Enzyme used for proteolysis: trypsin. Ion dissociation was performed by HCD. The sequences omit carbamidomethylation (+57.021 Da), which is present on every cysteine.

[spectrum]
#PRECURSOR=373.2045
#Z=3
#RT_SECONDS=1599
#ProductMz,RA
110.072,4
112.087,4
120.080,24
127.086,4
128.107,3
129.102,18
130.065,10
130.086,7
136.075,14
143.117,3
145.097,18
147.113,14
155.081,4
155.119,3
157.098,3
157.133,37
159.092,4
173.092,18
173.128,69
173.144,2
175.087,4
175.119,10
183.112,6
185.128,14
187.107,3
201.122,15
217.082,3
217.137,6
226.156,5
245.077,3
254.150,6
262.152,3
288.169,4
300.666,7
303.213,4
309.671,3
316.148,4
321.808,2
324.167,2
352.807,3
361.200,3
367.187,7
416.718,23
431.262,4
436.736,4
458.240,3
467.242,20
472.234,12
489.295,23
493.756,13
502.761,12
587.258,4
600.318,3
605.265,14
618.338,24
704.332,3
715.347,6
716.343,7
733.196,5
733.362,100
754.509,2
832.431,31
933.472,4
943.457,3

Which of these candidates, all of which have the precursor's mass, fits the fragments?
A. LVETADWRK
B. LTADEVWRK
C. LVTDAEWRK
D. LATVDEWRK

Option D. b and y ions matched: 4 for A, 6 for B, 6 for C and 13 for D.

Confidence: 0.99
Assigned peaks: immonium R-17 = 112.09, y1-18 = 129.10, y1-17 = 130.09, int(AT-28) = 145.10, y1 = 147.11, int(AT-18) = 155.08, a2 = 157.13, immonium W = 159.09, int(AT) = 173.09, int(TV-28) = 173.13, int(TV-18) = 183.11, b2 = 185.13, int(TV) = 201.12, int(DE-28) = 217.08, int(DE) = 245.08, y4-18(2+) = 300.67, y2 = 303.21, y4(2+) = 309.67, int(TVD) = 316.15, y5(2+) = 367.19, y6(2+) = 416.72, y7-18(2+) = 458.24, y7(2+) = 467.24, y3 = 489.30, y8-18(2+) = 493.76, y8(2+) = 502.76, int(DEWR) = 587.26, y4-18 = 600.32, y4 = 618.34, y5-18 = 715.35, y5-17 = 716.34, y5 = 733.36, y6 = 832.43, y7 = 933.47